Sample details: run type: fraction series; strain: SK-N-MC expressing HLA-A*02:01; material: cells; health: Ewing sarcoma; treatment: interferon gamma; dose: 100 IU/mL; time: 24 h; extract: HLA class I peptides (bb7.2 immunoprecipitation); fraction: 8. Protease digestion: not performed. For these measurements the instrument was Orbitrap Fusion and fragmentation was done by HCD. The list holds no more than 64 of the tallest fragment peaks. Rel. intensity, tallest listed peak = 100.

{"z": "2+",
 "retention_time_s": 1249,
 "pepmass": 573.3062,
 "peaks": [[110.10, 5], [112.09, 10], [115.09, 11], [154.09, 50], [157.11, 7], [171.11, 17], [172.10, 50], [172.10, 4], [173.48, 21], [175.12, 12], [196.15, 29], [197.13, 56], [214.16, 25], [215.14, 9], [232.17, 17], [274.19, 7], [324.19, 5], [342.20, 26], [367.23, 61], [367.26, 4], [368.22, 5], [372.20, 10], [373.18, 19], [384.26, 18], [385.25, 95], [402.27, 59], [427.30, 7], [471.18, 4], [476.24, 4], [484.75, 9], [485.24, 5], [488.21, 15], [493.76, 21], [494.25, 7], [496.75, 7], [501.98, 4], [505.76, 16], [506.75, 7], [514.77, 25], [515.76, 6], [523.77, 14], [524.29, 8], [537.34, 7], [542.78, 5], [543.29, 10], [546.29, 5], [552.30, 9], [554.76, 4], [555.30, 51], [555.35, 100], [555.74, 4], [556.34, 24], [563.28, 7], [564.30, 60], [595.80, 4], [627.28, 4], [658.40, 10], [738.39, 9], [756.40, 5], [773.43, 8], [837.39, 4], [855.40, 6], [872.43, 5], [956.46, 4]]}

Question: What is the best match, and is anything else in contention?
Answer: RTDDRVERV 99%

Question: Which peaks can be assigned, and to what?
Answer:
112.09  imm(R-17)
274.19  y2
373.18  b3
471.18  b4-17
488.21  b4
505.76  b8-18^2
514.77  b8^2
564.30  precursor-18^2
627.28  b5-17
658.40  y5
756.40  y6-17
773.43  y6
855.40  b7-17
872.43  b7

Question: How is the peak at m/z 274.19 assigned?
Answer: The ion y2 gives the peak at m/z 274.19; it corresponds to the last 2 residues (RV), charge 1+.

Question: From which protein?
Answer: Microsomal glutathione S-transferase 1 (MGST1, P10620), residues 64 to 72.